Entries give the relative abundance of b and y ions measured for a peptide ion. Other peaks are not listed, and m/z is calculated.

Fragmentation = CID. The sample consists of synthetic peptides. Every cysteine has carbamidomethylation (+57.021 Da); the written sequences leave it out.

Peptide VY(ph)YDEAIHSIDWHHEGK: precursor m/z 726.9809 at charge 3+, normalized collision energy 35
235.622, int 2 "y(4)^2"
333.177, int 3 "y(3)"
343.105, int 29 "b(2)"
397.191, int 3 "y(6)^2"
454.704, int 3 "y(7)^2"
470.236, int 8 "y(4)"
506.169, int 6 "b(3)"
511.246, int 4 "y(8)^2"
536.213, int 11 "b(8)^2"
554.762, int 6 "y(9)^2"
579.729, int 13 "b(9)^2"
607.295, int 10 "y(5)"
621.196, int 10 "b(4)"
623.292, int 20 "y(10)^2"
636.271, int 3 "b(10)^2"
679.834, int 11 "y(11)^2"
693.784, int 22 "b(11)^2"
715.352, int 35 "y(12)^2"
750.238, int 3 "b(5)"
779.873, int 16 "y(13)^2"
786.824, int 5 "b(12)^2"
793.374, int 20 "y(6)"
821.275, int 7 "b(6)"
837.387, int 20 "y(14)^2"
855.353, int 11 "b(13)^2"
908.401, int 19 "y(7)"
918.919, int 100 "y(15)^2"
923.883, int 13 "b(14)^2"
934.359, int 8 "b(7)"
988.404, int 19 "b(15)^2"
1016.915, int 7 "b(16)^2"
1021.485, int 7 "y(8)"
1040.433, int 26 "y(16)^2"
1071.418, int 4 "b(8)"
1108.517, int 15 "y(9)"
1245.576, int 3 "y(10)"
1271.534, int 1 "b(10)"
1386.561, int 5 "b(11)"

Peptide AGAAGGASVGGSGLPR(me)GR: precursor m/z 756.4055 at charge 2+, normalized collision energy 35
232.140, int 18 "y(2)"
271.140, int 3 "b(4)"
328.162, int 9 "b(5)"
385.183, int 33 "b(6)"
402.257, int 2 "y(3)"
435.749, int 17 "y(9)^2"
456.220, int 38 "b(7)"
485.283, int 12 "y(10)^2"
499.310, int 48 "y(4)"
528.799, int 12 "y(11)^2"
543.252, int 14 "b(8)"
564.318, int 47 "y(12)^2"
592.828, int 48 "y(13)^2"
612.394, int 40 "y(5)"
621.339, int 79 "y(14)^2"
642.321, int 24 "b(9)"
656.858, int 33 "y(15)^2"
669.415, int 28 "y(6)"
692.376, int 100 "y(16)^2"
699.342, int 20 "b(10)"
720.887, int 12 "y(17)^2"
813.469, int 39 "y(8)"
843.396, int 5 "b(12)"
870.490, int 57 "y(9)"
900.417, int 17 "b(13)"
969.559, int 16 "y(10)"
1013.501, int 28 "b(14)"
1056.591, int 22 "y(11)"
1110.554, int 49 "b(15)"
1127.628, int 9 "y(12)"
1184.649, int 5 "y(13)"
1241.671, int 10 "y(14)"
1280.671, int 26 "b(16)"
1312.708, int 3 "y(15)"
1337.692, int 22 "b(17)"
1383.745, int 1 "y(16)"

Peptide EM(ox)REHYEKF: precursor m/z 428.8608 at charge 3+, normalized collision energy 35
166.086, int 3 "y(1)"
294.181, int 1 "y(2)"
350.148, int 2 "b(5)^2"
423.224, int 100 "y(3)"
496.201, int 2 "b(7)^2"
560.248, int 10 "b(8)^2"
586.287, int 3 "y(4)"

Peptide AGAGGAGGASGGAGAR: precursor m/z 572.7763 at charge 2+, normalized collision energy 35
200.103, int 4 "b(3)"
246.156, int 4 "y(2)"
257.124, int 5 "b(4)"
303.178, int 1 "y(3)"
314.146, int 20 "b(5)"
323.667, int 1 "y(8)^2"
374.215, int 8 "y(4)"
385.183, int 27 "b(6)"
416.207, int 1 "y(11)^2"
431.236, int 8 "y(5)"
442.204, int 3 "b(7)"
444.718, int 4 "y(12)^2"
473.228, int 27 "y(13)^2"
488.258, int 45 "y(6)"
499.226, int 9 "b(8)"
508.747, int 23 "y(14)^2"
537.258, int 40 "y(15)^2"
646.327, int 23 "y(8)"
657.295, int 12 "b(10)"
703.348, int 29 "y(9)"
714.317, int 8 "b(11)"
760.370, int 100 "y(10)"
771.338, int 4 "b(12)"
831.407, int 19 "y(11)"
842.375, int 3 "b(13)"
888.428, int 15 "y(12)"
899.397, int 5 "b(14)"
945.450, int 4 "y(13)"
1073.508, int 1 "y(15)"

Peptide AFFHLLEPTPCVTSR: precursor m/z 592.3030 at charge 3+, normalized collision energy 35
262.151, int 3 "y(2)"
360.179, int 100 "y(6)^2"
363.199, int 8 "y(3)"
410.703, int 3 "y(7)^2"
429.729, int 8 "b(7)^2"
459.229, int 56 "y(8)^2"
462.267, int 10 "y(4)"
478.255, int 8 "b(8)^2"
503.240, int 3 "b(4)"
523.750, int 18 "y(9)^2"
528.779, int 57 "b(9)^2"
577.306, int 22 "b(10)^2"
580.292, int 35 "y(10)^2"
616.324, int 3 "b(5)"
622.298, int 12 "y(5)"
636.834, int 1 "y(11)^2"
657.321, int 4 "b(11)^2"
705.364, int 1 "y(12)^2"
706.855, int 3 "b(12)^2"
719.350, int 67 "y(6)"
729.408, int 17 "b(6)"
757.379, int 10 "b(13)^2"
778.898, int 4 "y(13)^2"
800.895, int 3 "b(14)^2"
820.398, int 4 "y(7)"
858.451, int 53 "b(7)"
917.451, int 6 "y(8)"
955.504, int 3 "b(8)"
1056.551, int 38 "b(9)"